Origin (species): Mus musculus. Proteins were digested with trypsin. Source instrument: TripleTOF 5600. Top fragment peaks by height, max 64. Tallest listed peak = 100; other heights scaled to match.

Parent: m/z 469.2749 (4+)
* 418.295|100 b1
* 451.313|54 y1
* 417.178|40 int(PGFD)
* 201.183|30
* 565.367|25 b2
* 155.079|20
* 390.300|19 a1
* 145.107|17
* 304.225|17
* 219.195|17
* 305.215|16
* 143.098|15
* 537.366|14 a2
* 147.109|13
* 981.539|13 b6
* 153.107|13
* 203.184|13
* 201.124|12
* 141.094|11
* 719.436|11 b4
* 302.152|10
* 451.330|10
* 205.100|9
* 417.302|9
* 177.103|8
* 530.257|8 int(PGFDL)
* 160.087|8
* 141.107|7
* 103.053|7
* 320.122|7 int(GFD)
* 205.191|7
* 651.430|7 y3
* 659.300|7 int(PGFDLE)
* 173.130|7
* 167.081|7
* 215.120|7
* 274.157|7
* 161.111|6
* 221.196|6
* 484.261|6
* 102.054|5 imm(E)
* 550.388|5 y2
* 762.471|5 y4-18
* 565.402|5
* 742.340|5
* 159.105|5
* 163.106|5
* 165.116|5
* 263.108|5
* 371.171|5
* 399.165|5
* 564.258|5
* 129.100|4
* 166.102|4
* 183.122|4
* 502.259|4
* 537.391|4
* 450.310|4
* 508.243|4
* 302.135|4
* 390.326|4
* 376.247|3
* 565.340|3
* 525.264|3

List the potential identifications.
(itraq8)-LFPGFDLETVK(itraq8) [near certain, 99%]

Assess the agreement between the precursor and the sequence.
The deviation from the calculated m/z of 469.2775 is -5.6 ppm.

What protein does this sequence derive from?
Asparagine synthetase [glutamine-hydrolyzing] (Asns, Q61024), residues 222 to 232.

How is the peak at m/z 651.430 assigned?
The peak at m/z 651.430 is the ion y3, which here means the last 3 residues (TVK), charge 1+.